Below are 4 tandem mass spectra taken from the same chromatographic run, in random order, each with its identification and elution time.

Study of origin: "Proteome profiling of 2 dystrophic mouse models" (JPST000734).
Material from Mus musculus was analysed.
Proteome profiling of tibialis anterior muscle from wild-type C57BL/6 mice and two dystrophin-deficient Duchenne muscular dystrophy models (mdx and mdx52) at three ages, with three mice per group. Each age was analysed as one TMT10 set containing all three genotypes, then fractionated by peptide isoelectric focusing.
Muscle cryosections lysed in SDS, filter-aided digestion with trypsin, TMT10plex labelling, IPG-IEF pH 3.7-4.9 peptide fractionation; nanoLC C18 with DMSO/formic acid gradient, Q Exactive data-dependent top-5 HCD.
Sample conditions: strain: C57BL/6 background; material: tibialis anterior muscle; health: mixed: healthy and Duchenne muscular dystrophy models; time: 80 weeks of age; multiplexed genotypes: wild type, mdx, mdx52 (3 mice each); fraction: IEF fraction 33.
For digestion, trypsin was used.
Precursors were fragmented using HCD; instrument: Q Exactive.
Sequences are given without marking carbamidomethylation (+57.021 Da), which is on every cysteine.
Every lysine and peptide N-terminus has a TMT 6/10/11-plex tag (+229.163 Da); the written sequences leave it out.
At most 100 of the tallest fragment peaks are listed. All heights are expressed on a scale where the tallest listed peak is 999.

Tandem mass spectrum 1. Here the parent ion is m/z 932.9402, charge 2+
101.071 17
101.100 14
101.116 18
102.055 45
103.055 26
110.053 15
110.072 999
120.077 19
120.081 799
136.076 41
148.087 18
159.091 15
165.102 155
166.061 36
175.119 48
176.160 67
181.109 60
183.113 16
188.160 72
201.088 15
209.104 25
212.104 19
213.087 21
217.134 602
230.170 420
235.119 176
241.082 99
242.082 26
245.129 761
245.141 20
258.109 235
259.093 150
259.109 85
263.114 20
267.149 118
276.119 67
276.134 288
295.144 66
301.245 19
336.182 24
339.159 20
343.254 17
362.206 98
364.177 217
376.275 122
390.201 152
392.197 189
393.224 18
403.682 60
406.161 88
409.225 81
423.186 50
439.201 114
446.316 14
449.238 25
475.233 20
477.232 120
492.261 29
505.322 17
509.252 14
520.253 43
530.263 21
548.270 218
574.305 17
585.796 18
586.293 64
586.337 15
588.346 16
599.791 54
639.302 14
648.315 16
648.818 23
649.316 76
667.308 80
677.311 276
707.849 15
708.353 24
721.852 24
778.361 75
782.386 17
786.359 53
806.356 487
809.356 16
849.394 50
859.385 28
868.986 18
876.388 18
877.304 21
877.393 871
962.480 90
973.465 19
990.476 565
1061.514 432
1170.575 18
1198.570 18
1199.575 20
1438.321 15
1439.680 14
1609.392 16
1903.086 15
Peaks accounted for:
y2 +QE 276.119
y3 +F 423.186
y5 +PF 667.308
y9++ 530.263
b1 +C 390.201
b2 +S 477.232
b3 +A 548.270
b4 +E 677.311
b5 +E 806.356
b6 +A 877.393
b7 +L 990.476
b8 +A 1061.514
b9 +H 1198.570
b9++ 599.791
b10++ +P 648.315
b11++ +F 721.852
y2-H2O 258.109
y2-NH3 259.093
y3-NH3 406.161
y6-H2O 786.359
b6-H2O 859.385
a1 362.206
a2 449.238
a4 649.316
a5 778.361
a6 849.394
a7 962.480
a9 1170.575
int(AH-CO) 181.109
int(AE) 201.088
int(AH) 209.104
int(PF-CO) 217.134
int(HP) 235.119
int(PF) 245.129
int(FF-CO) 267.149
int(FQ) 276.134
int(FF) 295.144
int(PFF) 392.197
int(ALAH) 393.224
int(PFFQ) 520.253
immonium Q 101.071
immonium E 102.055
immonium H 110.072
immonium F 120.081
intact tag 230.170
b10++ isotope 648.818
b9 isotope 1199.575
Candidate: CSAEEALAHPFFQE
Probability: 99%
Recorded at 50.5 min

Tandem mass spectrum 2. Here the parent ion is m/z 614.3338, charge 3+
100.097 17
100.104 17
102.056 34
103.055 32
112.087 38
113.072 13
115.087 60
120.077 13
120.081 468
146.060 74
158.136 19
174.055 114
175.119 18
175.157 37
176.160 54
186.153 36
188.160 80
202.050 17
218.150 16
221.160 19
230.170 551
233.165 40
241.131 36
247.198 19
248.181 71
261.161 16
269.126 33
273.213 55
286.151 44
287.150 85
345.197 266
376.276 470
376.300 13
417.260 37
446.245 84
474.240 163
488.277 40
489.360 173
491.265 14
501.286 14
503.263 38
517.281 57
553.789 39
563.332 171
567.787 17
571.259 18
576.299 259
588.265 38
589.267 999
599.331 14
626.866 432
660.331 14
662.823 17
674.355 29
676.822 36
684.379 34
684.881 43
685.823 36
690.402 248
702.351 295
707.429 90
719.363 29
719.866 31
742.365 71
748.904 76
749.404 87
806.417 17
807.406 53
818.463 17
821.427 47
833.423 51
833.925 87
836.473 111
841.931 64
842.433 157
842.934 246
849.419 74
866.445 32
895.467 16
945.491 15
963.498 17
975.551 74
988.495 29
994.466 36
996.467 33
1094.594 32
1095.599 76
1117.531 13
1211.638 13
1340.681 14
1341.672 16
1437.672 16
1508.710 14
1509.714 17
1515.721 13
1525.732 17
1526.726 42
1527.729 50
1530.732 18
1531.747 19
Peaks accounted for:
y1 +K 376.276
y2 +L 489.360
y3 +W[+31.9898] 707.429
y4 +E 836.473
y7++ +LFR 626.866
y8++ +D 684.379
y9++ +E 748.904
b1 +D 345.197
b2 +E 474.240
b3 +D 589.267
b4 +L 702.351
b5 +F 849.419
b6++ +R 503.263
b7++ +E 567.787
b8++ +W[+31.9898] 676.822
y3-NH3 690.402
y4-H2O 818.463
y5-NH3 975.551
y5-NH3++ 488.277
b3-H2O 571.259
b6-NH3 988.495
b7-NH3 1117.531
a2 446.245
a4 674.355
a5 821.427
int(LF-CO) 233.165
int(LF) 261.161
int(RE) 286.151
int(LFR) 417.260
immonium E 102.056
immonium R-NH3 112.087
immonium F 120.081
intact tag 230.170
y8++ isotope 684.881
y9++ isotope 749.404
Candidate: DEDLFREW[+31.9898]LK
Probability: 90%
Recorded at 51.2 min

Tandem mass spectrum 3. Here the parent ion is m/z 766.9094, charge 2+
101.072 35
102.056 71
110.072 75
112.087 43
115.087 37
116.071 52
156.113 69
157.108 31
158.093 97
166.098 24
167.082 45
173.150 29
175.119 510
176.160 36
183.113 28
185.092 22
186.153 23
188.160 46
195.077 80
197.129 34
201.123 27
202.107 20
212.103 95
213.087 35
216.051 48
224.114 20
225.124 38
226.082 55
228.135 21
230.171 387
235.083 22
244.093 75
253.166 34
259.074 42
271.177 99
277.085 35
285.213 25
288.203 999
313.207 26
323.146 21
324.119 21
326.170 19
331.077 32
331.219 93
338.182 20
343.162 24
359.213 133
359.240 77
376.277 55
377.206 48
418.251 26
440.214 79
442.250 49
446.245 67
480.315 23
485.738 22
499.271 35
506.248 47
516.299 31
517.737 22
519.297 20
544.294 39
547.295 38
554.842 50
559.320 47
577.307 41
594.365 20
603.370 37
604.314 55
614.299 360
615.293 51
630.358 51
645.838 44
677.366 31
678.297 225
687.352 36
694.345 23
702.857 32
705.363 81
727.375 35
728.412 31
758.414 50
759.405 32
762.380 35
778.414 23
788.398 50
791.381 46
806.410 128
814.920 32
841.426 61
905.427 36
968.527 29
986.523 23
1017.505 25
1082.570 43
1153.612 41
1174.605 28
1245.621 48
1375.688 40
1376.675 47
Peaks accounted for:
y1 +R 175.119
y2 +I 288.203
y5 +NID 630.358
y9 986.523
y10++ +T 544.294
y11 +S 1174.605
b1 +E 359.213
b2 +S 446.245
b3 +T 547.295
b4 +G 604.314
b5 +T 705.363
b6 +T 806.410
b8 +PN 1017.505
b10 +ID 1245.621
y1-H2O 157.108
y1-NH3 158.093
y2-NH3 271.177
b5-H2O 687.352
b6-H2O 788.398
a1 331.219
a2 418.251
a3 519.297
a5 677.366
a6 778.414
int(PN) 212.103
int(NI) 228.135
int(NID) 343.162
int(PNID) 440.214
immonium E 102.056
immonium R-NH3 112.087
intact tag 230.171
Candidate: ESTGTTPNIDIR
Probability: 99%
Recorded at 33.6 min

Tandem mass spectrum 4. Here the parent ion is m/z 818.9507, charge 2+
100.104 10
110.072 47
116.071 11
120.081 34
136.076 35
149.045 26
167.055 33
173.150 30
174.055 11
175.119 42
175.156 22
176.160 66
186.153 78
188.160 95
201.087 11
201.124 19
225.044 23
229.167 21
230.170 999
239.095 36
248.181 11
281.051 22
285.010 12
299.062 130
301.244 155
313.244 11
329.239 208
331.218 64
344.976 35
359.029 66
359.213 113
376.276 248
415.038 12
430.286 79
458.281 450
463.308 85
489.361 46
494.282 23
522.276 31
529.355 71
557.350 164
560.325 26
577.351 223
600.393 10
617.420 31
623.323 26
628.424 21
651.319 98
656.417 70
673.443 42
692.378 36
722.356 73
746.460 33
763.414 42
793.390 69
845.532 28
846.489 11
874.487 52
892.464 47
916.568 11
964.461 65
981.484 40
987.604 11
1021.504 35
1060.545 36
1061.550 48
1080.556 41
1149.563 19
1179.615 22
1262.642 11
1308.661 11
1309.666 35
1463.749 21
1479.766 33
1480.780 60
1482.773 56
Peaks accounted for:
y1 +K 376.276
y2 +S 463.308
y3 +N 577.351
y4 +D 692.378
y5 +A 763.414
y6 +W[+31.9898] 981.484
y7 +V 1080.556
y8 +V 1179.615
y9 +E 1308.661
b1 +V 329.239
b2 +E 458.281
b3 +V 557.350
b4 +V 656.417
b5 +W[+31.9898] 874.487
b7 +AD 1060.545
y3-NH3 560.325
y6-NH3 964.461
a1 301.244
a2 430.286
a3 529.355
a4 628.424
a5 846.489
intact tag 230.170
Candidate: VEVVW[+31.9898]ADNSK
Probability: 90%
Recorded at 43.4 min